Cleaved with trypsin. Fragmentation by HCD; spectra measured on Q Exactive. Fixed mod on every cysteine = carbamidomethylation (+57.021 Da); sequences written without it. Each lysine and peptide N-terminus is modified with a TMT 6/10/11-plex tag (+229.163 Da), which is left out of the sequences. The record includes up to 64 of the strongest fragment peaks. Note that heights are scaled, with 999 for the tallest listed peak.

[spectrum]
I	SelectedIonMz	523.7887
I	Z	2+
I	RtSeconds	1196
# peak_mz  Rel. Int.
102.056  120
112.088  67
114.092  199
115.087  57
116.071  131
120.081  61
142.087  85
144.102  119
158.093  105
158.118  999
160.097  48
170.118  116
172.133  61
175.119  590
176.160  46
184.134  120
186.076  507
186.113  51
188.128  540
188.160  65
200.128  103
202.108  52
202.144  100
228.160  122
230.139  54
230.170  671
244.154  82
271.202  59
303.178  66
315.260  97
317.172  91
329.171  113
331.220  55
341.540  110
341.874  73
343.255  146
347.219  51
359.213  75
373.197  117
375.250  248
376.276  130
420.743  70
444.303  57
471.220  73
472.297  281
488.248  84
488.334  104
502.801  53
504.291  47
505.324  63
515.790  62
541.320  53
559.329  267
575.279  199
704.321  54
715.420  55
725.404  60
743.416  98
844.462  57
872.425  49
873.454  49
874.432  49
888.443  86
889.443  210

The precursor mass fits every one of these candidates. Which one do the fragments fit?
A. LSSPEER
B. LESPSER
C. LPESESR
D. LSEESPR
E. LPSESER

Best fit: B
The matched b and y ions number 4 for A, 8 for B, 3 for C, 5 for D and 4 for E.

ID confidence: fairly confident, 95%
Annotated peaks: 102.056 is Imm-E, 112.088 is Imm-R-NH3, 158.093 is y1-NH3, 175.119 is y1, 230.170 is cleaved tag, 315.260 is a1, 343.255 is b1, 444.303 is a2, 471.220 is y4-NH3, 472.297 is b2, 488.248 is y4, 541.320 is b3-H2O, 559.329 is b3, 575.279 is y5, 704.321 is y6, 715.420 is a5, 725.404 is b5-H2O, 743.416 is b5